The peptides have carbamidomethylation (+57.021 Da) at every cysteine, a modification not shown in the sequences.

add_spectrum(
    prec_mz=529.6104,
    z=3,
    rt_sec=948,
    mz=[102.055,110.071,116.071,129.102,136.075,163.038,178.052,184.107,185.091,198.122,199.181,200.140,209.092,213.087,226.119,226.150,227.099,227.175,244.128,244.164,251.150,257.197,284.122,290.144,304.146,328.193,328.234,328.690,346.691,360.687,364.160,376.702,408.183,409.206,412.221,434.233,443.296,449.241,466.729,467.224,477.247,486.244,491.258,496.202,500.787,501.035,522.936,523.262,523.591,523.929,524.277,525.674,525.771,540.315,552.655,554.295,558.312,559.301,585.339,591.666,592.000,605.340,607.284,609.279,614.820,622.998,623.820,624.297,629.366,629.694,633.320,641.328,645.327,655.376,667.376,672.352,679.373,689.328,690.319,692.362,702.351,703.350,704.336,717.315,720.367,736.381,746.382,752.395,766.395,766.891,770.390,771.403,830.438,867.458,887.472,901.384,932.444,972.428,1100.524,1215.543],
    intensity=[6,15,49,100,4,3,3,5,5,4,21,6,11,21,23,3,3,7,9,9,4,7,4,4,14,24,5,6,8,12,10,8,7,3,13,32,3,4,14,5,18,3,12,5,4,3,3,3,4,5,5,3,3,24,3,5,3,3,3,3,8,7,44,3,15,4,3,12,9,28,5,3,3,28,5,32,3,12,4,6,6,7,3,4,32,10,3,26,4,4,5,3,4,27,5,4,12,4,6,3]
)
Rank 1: DKPEHIPDPDAKKP
Certainty: secure
Elemental formula: C70H111N19O23 | Calculated monoisotopic mass: 1585.8100 Da | Bond coverage: 10 of 13 | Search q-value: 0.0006 | Protein's organism: Homo sapiens | Measured neutral mass: 1585.809 Da | Stretches of unproven order: D1-K2, P9-D10, A11-K12
Assigned peaks: 102.055 -> immonium E; 110.071 -> immonium H; 116.071 -> y1; 185.091 -> internal PD-CO; 200.140 -> internal AK; 213.087 -> internal PD; 226.119 -> b2-H2O; 227.099 -> b2-NH3; 244.128 -> b2; 244.164 -> y2; 251.150 -> internal HI; 257.197 -> internal KK; 284.122 -> internal PDA; 304.146 -> b5^2; 328.193 -> y6^2; 328.234 -> internal AKK; 360.687 -> b6^2; 364.160 -> internal PEH; 376.702 -> y7-H2O^2; 409.206 -> b7^2; 412.221 -> internal PDAK; 434.233 -> y8^2; 443.296 -> y4; 466.729 -> b8^2; 477.247 -> internal PEHI; 496.202 -> internal PDPDA; 523.929 -> precursor-NH3^3; 540.315 -> y5-H2O; 559.301 -> y10^2; 607.284 -> b5; 614.820 -> y11-H2O^2; 623.820 -> y11^2; 624.297 -> internal PDPDAK; 655.376 -> y6; 672.352 -> y12^2; 689.328 -> internal PEHIPD; 702.351 -> b6-H2O; 703.350 -> b6-NH3; 720.367 -> b6; 736.381 -> b13^2; 752.395 -> y7-H2O; 867.458 -> y8; 932.444 -> b8

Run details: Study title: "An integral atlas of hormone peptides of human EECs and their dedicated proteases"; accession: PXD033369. Source organism: Homo sapiens. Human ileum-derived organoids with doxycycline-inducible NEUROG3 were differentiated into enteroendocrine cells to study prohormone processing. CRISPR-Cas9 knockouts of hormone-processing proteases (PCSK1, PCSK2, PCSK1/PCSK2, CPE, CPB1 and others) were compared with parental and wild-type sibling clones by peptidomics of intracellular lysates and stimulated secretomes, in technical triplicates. Sample conditions: genotype: CPE knockout. The spectra come from peptides that were not subjected to protease digestion. Data were collected on Orbitrap Exploris 480.